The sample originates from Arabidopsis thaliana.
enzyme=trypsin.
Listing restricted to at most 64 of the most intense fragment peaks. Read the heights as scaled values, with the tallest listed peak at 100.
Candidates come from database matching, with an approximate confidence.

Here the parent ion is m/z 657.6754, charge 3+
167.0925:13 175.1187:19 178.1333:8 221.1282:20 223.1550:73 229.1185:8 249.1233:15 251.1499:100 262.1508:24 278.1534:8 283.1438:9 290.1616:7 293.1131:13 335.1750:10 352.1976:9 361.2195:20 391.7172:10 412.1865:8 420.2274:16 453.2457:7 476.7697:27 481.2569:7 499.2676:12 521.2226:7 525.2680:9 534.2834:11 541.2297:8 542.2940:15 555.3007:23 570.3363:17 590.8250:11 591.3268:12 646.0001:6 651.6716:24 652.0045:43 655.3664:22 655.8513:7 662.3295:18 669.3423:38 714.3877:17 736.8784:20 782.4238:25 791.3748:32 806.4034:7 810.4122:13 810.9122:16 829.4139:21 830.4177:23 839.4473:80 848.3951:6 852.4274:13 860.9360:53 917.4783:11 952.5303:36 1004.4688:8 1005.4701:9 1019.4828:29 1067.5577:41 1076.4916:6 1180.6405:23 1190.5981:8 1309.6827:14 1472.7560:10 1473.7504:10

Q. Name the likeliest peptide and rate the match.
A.
1) HLTFYELDLGLNH[+57.0215]VSR (prob. 0.90)

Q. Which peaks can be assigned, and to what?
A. [(175.1187, "y1"), (221.1282, "int(TF-CO)"), (223.1550, "a2"), (229.1185, "int(LD)"), (249.1233, "int(TF)"), (251.1499, "b2"), (262.1508, "y2"), (278.1534, "y4^2"), (293.1131, "int(YE)"), (335.1750, "y5^2"), (352.1976, "b3"), (361.2195, "y3"), (391.7172, "y6^2"), (412.1865, "int(TFY)"), (420.2274, "y7^2"), (476.7697, "y8^2"), (481.2569, "b4-H2O"), (499.2676, "b4"), (521.2226, "int(YELD)"), (525.2680, "int(LTFY)"), (534.2834, "y9^2"), (541.2297, "int(TFYE)"), (555.3007, "y4"), (590.8250, "y10^2"), (591.3268, "y10^2 13C"), (651.6716, "precursor-H2O^3"), (652.0045, "precursor-NH3^3"), (662.3295, "b5"), (669.3423, "y5"), (736.8784, "y12^2"), (782.4238, "y6"), (791.3748, "b6"), (810.4122, "y13^2"), (810.9122, "y13^2 13C"), (839.4473, "y7"), (852.4274, "y14-NH3^2"), (860.9360, "y14^2"), (917.4783, "y15^2"), (952.5303, "y8"), (1019.4828, "b8"), (1067.5577, "y9"), (1180.6405, "y10"), (1309.6827, "y11"), (1472.7560, "y12"), (1473.7504, "y12 13C")]